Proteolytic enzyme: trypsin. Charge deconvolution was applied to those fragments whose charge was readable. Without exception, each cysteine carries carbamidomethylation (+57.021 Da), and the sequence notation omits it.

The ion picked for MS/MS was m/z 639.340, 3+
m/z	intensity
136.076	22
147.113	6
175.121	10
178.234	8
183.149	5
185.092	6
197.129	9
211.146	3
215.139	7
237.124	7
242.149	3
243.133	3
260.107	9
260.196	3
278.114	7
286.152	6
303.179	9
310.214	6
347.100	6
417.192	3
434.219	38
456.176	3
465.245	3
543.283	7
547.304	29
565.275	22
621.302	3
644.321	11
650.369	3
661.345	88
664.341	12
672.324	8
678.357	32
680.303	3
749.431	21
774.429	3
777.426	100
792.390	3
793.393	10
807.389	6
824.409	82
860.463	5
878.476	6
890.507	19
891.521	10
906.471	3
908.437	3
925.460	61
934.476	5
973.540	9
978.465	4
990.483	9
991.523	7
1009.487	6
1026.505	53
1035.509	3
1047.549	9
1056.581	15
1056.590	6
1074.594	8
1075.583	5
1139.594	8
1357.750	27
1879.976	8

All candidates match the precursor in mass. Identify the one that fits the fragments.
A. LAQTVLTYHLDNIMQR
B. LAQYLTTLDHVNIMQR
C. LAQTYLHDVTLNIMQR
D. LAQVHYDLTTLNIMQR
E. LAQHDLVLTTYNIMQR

E, LAQHDLVLTTYNIMQR.

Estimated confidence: 99%
Matched peaks: imm Y at 136.076; y(1) at 175.121; int LT-H2O at 197.129; int LT at 215.139; int MQ at 260.107; int YN at 278.114; y(2)-NH3 at 286.152; y(2) at 303.179; y(3)-NH3 at 417.192; y(3) at 434.219; int HDLV at 465.245; y(4) at 547.304; b(5) at 565.275; y(5)-NH3 at 644.321; y(5) at 661.345; b(6) at 678.357; a(7) at 749.431; b(7) at 777.426; y(6)-NH3 at 807.389; y(6) at 824.409; b(8) at 890.507; y(7)-NH3 at 908.437; y(7) at 925.460; b(9)-H2O at 973.540; y(8)-NH3 at 1009.487; y(8) at 1026.505; b(10)-H2O at 1074.594; b(10)-NH3 at 1075.583; y(9) at 1139.594